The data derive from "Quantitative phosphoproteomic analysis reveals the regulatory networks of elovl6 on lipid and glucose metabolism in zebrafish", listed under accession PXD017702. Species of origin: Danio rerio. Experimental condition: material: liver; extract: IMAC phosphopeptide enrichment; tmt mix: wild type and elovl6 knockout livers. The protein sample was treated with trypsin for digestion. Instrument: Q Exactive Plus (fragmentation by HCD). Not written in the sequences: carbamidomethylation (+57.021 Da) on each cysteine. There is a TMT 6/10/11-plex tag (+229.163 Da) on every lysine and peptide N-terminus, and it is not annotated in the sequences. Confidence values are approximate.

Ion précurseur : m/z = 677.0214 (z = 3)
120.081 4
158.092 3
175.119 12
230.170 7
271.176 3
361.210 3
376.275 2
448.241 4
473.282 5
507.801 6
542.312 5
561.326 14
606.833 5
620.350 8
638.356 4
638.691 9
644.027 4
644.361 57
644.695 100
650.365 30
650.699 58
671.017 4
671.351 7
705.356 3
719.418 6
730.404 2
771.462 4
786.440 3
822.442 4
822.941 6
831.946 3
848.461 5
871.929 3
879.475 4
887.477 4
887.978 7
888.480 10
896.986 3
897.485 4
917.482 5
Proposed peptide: MSLPLSRS[+79.9663]EVFGQLR (0.95)
Modifications: phosphorylation on S8 | Formula: C83[13C]4H147N23[15N]O27PS | Mass error: -0.3 ppm | Share of listed intensity explained: 65% | Protein match: Glucose-6-phosphate 1-dehydrogenase (g6pd, A0A8M2B959) | Residues: 22-36 | Residues the ladder does not order: P4-L5, S6-R7, G12-L14
Peak labels: 175.12 -> y1, 473.28 -> y4, 620.35 -> y5, 719.42 -> y6, 848.46 -> y7, 361.21 -> b1, 448.24 -> b2, 561.33 -> b3, 771.46 -> b5, 507.80 -> b7^2, 705.36 -> b10^2, 158.09 -> y1-17, 271.18 -> y2-17, 917.48 -> y8-98, 542.31 -> b8-98^2, 606.83 -> b9-98^2, 822.44 -> b13-98^2, 644.36 -> prec-98^3, 671.02 -> prec-18^3, 671.35 -> prec-17^3, 120.08 -> immonium F, 230.17 -> tag ion, 644.70 -> prec-98^3 M+1, 822.94 -> b13-98^2 M+1